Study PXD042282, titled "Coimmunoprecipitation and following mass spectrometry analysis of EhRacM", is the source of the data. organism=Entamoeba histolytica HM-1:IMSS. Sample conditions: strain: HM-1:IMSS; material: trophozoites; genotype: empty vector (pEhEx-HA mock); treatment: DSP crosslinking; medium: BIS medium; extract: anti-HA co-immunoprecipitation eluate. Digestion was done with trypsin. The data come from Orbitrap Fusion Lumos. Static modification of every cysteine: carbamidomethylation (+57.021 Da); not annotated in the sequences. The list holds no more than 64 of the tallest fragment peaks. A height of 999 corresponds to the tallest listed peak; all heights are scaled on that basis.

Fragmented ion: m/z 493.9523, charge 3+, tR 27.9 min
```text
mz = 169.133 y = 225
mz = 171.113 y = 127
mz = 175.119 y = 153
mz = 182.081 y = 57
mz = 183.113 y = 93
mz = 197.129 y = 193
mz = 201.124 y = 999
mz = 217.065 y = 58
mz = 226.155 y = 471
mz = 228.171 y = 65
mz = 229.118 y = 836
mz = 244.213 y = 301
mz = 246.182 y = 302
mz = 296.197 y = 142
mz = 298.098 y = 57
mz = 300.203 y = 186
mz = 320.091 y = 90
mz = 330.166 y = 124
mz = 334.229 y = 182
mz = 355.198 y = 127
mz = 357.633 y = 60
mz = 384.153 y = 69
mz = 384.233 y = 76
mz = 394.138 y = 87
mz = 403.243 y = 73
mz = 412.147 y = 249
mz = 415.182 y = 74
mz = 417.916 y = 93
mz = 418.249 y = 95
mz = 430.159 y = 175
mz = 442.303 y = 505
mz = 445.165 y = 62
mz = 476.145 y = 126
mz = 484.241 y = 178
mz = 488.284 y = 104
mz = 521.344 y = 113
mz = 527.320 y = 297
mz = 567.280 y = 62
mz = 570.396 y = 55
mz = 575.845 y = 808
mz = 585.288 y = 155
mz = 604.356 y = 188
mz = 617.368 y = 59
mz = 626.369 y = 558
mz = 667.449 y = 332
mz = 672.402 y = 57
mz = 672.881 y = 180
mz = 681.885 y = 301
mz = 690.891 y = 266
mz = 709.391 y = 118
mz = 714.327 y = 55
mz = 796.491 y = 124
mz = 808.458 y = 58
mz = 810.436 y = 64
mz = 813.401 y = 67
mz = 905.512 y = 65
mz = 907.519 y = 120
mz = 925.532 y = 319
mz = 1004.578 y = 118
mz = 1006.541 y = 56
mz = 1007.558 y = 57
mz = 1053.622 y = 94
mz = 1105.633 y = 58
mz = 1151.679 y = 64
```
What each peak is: {"246.182": "y2", "442.303": "y4", "570.396": "y5", "667.449": "y6", "334.229": "y6++", "796.491": "y7", "925.532": "y8", "1053.622": "y9", "527.320": "y9++", "575.845": "y10++", "384.233": "y10+++", "626.369": "y11++", "417.916": "y11+++", "690.891": "y12++", "229.118": "b2", "330.166": "b3", "813.401": "b7", "228.171": "y2-H2O", "907.519": "y8-H2O", "617.368": "y11-H2O++", "681.885": "y12-H2O++", "201.124": "a2", "169.133": "int. PV-CO", "197.129": "int. PV", "226.155": "int. PK", "296.197": "int. PVV", "355.198": "int. PKE", "484.241": "int. PKEE", "521.344": "int. PKPVV", "709.391": "int. PKEEPK", "418.249": "y11+++ iso1"}
Best hit: VETPKEEPKPVVK
Match probability: 99%
Lower-ranked matches: none
Modifications: none
Chemical formula: C67H114N16O21
Error: +0.4 ppm
Explained intensity: 71%
Cleavages seen: 10 of 12
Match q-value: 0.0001
Taxon: Entamoeba histolytica
Precursor neutral mass: 1478.835 Da
Residues whose order the peaks leave open: P10-V11, V12-K13